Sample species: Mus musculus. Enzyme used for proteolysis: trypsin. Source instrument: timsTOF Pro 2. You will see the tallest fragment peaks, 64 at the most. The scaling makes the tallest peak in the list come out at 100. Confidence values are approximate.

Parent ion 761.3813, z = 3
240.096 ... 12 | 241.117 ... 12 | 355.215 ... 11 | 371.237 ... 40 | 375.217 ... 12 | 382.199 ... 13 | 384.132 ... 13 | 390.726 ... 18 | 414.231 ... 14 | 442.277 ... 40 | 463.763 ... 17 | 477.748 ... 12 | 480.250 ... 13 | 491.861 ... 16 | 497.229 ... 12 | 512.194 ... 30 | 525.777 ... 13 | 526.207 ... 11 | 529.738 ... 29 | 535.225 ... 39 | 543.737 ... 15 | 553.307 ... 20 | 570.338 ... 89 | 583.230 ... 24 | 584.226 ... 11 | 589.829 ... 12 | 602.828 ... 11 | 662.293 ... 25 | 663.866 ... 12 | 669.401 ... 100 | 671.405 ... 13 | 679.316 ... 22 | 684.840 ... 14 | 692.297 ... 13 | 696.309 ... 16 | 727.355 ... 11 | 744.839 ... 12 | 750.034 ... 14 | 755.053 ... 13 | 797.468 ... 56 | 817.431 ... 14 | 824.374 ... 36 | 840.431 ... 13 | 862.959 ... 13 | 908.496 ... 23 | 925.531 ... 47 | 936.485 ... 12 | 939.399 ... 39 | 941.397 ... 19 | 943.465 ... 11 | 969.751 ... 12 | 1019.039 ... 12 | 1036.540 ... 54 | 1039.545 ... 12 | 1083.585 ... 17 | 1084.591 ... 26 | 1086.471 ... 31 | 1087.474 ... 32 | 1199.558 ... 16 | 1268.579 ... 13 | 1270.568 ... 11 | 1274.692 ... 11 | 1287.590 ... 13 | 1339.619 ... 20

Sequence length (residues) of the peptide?
20 amino acid residues.

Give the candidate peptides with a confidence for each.
#1 DMHQALQDFLSAQQVQAPVR, 0.99

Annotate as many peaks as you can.
y6 at 669.401 | y5 at 570.338 | y7 at 797.468 | y8 at 925.531 | y4 at 442.277 | y3 at 371.237 | b9-NH3++ at 535.225 | b8 at 939.399 | b7 at 824.374 | b9 isotope at 1087.474 | b9 at 1086.471 | b4 at 512.194 | b5 at 583.230 | y8-NH3 at 908.496 | b12++ at 679.316 | y5-NH3 at 553.307 | b12-H2O at 1339.619 | y7-NH3++ at 390.726 | y10 at 1083.585 | b10 at 1199.558 | b6 at 696.309 | b9++ at 543.737 | b11-H2O at 1268.579 | b3 at 384.132 | y12-NH3++ at 663.866 | y11-H2O++ at 589.829

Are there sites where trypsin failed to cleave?
No, none.

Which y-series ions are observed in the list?
y3, y4, y5, y6, y7, y8 and y10.

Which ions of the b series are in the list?
b3, b4, b5, b6, b7, b8, b9, b10 and b12.

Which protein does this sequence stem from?
Protein-arginine deiminase type-4 (Padi4, Q9Z183), residues 442 to 461.